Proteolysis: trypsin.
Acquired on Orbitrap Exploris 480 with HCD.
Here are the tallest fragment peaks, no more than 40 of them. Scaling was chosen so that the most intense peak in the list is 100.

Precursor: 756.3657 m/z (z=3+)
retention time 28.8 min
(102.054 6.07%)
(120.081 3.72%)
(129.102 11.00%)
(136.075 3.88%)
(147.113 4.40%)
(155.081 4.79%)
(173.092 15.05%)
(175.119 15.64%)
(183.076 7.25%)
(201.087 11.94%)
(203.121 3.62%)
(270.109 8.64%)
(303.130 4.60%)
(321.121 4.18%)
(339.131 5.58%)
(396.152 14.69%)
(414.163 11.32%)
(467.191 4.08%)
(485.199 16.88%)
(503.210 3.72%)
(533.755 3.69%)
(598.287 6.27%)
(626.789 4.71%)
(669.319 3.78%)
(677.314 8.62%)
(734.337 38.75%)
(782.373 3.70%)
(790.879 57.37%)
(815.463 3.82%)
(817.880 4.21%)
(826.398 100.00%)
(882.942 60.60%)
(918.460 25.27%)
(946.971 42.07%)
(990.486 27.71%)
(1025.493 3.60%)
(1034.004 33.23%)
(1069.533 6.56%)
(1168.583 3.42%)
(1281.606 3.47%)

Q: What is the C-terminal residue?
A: Residue: arginine (R).

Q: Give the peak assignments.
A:
175.119  y_1 +R
533.755  y_9++
598.287  y_10++ +E
626.789  y_11++ +G
677.314  y_12++ +T
734.337  y_13++ +N
790.879  y_14++ +I
826.398  y_15++ +A
882.942  y_16++ +L
918.460  y_17++ +A
946.971  y_18++ +G
990.486  y_19++ +S
1034.004  y_20++ +S
201.087  b_2 +EA
503.210  b_6
782.373  y_14-NH3++
817.880  y_15-NH3++
1025.493  y_20-NH3++
183.076  b_2-H2O
270.109  b_3-H2O
414.163  b_5-H2O
485.199  b_6-H2O
669.319  b_8-H2O
102.054  a_1
173.092  a_2
303.130  ASSG internal
120.081  immonium F

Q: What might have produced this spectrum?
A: EASSGALAINTGEFTGRSPMDR (0.99)

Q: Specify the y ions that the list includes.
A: y1, y9, y10, y11, y12, y13, y14, y15, y16, y17, y18, y19 and y20.

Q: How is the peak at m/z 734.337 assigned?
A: The signal at m/z 734.337 corresponds to y_13++, namely the last 13 residues (NTGEFTGRSPMDR), charge 2+.

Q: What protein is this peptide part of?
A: Phosphoenolpyruvate carboxykinase (ATP) (pckA, F0RDJ9, Cellulophaga lytica), residues 44 to 65.